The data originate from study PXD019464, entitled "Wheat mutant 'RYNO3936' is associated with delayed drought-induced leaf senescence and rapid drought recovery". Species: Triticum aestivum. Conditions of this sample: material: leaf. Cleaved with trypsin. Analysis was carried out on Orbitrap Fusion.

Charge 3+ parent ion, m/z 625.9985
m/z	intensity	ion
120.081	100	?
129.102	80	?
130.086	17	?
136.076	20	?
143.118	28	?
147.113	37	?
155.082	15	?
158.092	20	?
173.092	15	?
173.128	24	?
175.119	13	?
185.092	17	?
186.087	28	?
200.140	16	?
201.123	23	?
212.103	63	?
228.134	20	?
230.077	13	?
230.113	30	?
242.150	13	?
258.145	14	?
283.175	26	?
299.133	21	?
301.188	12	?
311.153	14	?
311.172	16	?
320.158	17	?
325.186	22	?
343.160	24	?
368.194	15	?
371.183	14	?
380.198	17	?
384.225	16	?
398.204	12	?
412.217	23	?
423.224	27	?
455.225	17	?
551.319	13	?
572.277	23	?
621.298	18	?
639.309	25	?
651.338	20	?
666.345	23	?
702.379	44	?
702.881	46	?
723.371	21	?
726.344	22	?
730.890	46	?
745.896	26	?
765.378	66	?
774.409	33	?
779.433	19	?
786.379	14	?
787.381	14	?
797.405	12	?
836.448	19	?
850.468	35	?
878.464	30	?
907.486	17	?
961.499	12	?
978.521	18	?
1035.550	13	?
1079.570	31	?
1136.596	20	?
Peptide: unassigned
Precursor neutral mass: 1874.974 Da